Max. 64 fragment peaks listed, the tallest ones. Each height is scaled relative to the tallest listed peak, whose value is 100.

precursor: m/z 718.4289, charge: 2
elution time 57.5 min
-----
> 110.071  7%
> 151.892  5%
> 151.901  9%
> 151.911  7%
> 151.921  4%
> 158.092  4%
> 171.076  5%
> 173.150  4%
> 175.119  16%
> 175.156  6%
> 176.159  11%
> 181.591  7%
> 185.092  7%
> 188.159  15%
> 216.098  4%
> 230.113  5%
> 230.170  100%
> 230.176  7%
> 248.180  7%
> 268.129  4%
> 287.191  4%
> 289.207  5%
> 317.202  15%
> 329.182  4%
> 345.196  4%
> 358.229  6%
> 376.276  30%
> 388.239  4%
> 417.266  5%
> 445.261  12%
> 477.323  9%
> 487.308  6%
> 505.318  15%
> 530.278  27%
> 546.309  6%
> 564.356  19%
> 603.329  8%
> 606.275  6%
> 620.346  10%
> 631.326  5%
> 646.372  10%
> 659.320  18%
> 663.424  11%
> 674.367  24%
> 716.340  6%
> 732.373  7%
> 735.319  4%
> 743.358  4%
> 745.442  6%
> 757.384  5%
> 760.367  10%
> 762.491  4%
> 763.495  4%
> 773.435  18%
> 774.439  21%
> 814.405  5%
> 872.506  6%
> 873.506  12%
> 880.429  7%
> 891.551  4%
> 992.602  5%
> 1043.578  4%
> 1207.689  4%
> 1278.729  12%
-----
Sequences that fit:
#1 [+229.1629]-SQTGAVVSTK[+229.1629] | 99%
Modified residues: a TMT 6/10/11-plex tag on the N-terminus and a TMT 6/10/11-plex tag on K10 | Theoretical neutral mass: 1434.8448 Da | Precursor mass error: -1.1 ppm | Matched intensity: 46% | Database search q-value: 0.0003 | Species: Sus scrofa | Order not shown by the fragments: none
Peak annotations: 230.113 = int. TGA, 230.170 = cleaved tag, 289.207 = a1, 317.202 = b1, 329.182 = int. TGAV, 376.276 = y1, 417.266 = y6++, 445.261 = b2, 477.323 = y2, 546.309 = b3, 564.356 = y3, 603.329 = b4, 646.372 = a5, 663.424 = y4, 674.367 = b5, 745.442 = a6, 762.491 = y5, 773.435 = b6, 872.506 = b7

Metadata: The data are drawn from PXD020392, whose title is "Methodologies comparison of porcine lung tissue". Organism: Sus scrofa domesticus. Peptides were produced with trypsin as the protease. MS2 spectra: HCD, acquired on Orbitrap Fusion Lumos.